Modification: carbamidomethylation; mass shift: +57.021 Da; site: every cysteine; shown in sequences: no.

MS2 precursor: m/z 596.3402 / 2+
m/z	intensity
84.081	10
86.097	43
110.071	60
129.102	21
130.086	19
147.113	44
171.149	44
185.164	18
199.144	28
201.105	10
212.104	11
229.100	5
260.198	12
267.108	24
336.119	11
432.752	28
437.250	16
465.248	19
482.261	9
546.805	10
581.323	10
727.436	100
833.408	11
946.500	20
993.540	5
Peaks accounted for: imm. K-NH3 (84.081), imm. L/I (86.097), imm. H (110.071), y1-H2O (129.102), y1-NH3 (130.086), y1 (147.113), a2 (171.149), b2 (199.144), int EH (267.108), y8²⁺ (432.752), a4 (437.250), b4 (465.248), int PAAEL (482.261), y10²⁺ (546.805), y7 (727.436), b8 (833.408), b9 (946.500), y9 (993.540)
Best candidate: VVEHPAAELVK, 99%
Molecular formula: C54H90N14O16; Monoisotopic mass: 1190.6659 Da; Explained intensity: 87%; Residues the ladder does not order: P5-E8

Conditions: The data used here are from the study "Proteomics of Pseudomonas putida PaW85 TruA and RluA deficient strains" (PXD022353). The sample material stems from Pseudomonas putida KT2440. Sample details: strain: PaW85 (KT2440 isogenic); material: whole cells; genotype: wild type; medium: M9 glucose + casamino acids; time: mid-log phase. Cleaved with trypsin. MS instrument: LTQ Orbitrap XL.